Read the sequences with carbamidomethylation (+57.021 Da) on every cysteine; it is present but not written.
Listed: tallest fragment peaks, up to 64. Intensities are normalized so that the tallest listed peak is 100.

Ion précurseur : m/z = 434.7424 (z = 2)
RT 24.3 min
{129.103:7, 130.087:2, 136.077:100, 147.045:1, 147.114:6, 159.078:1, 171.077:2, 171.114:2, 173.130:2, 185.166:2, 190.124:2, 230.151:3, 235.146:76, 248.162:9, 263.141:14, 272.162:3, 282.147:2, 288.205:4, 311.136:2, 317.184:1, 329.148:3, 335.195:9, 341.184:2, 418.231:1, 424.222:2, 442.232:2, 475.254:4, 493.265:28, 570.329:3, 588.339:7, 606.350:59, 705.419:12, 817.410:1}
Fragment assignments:
m/z 147.114: y1
m/z 248.162: y2
m/z 335.195: y3
m/z 493.265: y5
m/z 606.350: y6
m/z 705.419: y7
m/z 263.141: b2
m/z 129.103: y1-H2O
m/z 130.087: y1-NH3
m/z 230.151: y2-H2O
m/z 317.184: y3-H2O
m/z 418.231: y4-H2O
m/z 475.254: y5-H2O
m/z 588.339: y6-H2O
m/z 235.146: a2
m/z 159.078: internal GT
m/z 171.114: internal IG
m/z 272.162: internal IGT
m/z 136.077: immonium Y
Proposed peptide: YVIGTSTK, 99%
Calculated mass: 867.4702 Da | Precursor mass error: +0.1 ppm | Protein match: Large ribosomal subunit protein eL6 (LOC113503104, A0A7E5WJ27) | Location: 170-177 | Protein's organism: Trichoplusia ni

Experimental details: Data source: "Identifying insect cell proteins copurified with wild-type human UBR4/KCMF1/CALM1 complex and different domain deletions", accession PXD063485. The sample was prepared from Trichoplusia ni. Complexes overexpressed in High Five cells, purified by HisTrap and size-exclusion chromatography; in-solution urea denaturation, DTT/IAA, digestion with trypsin, LysC or AspN (semi-specific N-terminal search); Orbitrap Exploris 480. Recorded for this sample: strain: High Five cells; material: purified recombinant human UBR4/KCMF1/CALM1 complex with copurified insect proteins; extract: HisTrap affinity and size-exclusion purification. The digestion used trypsin. Precursors were fragmented using HCD; instrument: Orbitrap Exploris 480.